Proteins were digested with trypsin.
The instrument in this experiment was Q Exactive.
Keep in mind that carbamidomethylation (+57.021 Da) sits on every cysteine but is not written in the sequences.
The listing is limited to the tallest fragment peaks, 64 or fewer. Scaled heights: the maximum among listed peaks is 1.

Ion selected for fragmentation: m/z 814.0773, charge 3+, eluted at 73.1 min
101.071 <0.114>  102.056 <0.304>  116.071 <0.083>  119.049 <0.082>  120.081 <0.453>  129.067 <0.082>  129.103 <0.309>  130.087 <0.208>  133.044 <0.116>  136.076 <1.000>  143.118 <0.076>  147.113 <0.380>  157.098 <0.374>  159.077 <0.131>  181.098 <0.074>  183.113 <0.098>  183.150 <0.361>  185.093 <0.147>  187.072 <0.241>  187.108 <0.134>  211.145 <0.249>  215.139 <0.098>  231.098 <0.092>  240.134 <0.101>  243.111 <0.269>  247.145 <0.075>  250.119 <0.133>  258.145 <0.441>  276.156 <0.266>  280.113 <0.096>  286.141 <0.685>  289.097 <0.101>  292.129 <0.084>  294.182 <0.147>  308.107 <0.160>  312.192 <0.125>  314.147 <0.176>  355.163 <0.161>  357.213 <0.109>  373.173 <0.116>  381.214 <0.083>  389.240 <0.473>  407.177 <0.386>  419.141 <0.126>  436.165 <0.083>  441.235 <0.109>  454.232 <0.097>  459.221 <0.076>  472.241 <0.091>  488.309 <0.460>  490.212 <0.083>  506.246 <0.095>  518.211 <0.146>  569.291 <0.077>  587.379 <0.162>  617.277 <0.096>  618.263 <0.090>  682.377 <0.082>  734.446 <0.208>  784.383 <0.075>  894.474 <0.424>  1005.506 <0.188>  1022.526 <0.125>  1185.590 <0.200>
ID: VGEVSPITETGANYQCFVVLEK, good, 95%
Formula: C108H170N26O36S | Mass error: +4.5 ppm | Matched intensity: 85% | Backbone bonds with an ion: 14 of 21 | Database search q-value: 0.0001 | Measured neutral mass: 2439.210 Da
Assignments: 101.07 -> Imm-Q, 102.06 -> Imm-E, 120.08 -> Imm-F, 129.07 -> GA internal, 129.10 -> a2, 130.09 -> y1-NH3, 133.04 -> Imm-C(cam), 136.08 -> Imm-Y, 147.11 -> y1, 157.10 -> b2, 159.08 -> TG internal, 183.15 -> PI-CO internal, 185.09 -> SP internal, 187.07 -> GE internal, 187.11 -> VS internal, 211.15 -> PI internal, 215.14 -> IT internal, 231.10 -> TE internal, 243.11 -> GAN internal, 247.15 -> FV internal, 258.15 -> a3, 276.16 -> y2, 280.11 -> CF-CO internal, 286.14 -> b3, 289.10 -> QC internal, 292.13 -> YQ internal, 294.18 -> PIT-H2O internal, 308.11 -> CF internal, 312.19 -> PIT internal, 373.17 -> GEVS internal, 389.24 -> y3, 407.18 -> CFV internal, 436.17 -> QCF internal, 441.24 -> PITE internal, 454.23 -> b5-H2O, 472.24 -> b5, 488.31 -> y4, 506.25 -> CFVV internal, 569.29 -> b6, 587.38 -> y5, 682.38 -> b7, 734.45 -> y6, 894.47 -> y7, 1005.51 -> y8-NH3, 1022.53 -> y8, 1185.59 -> y9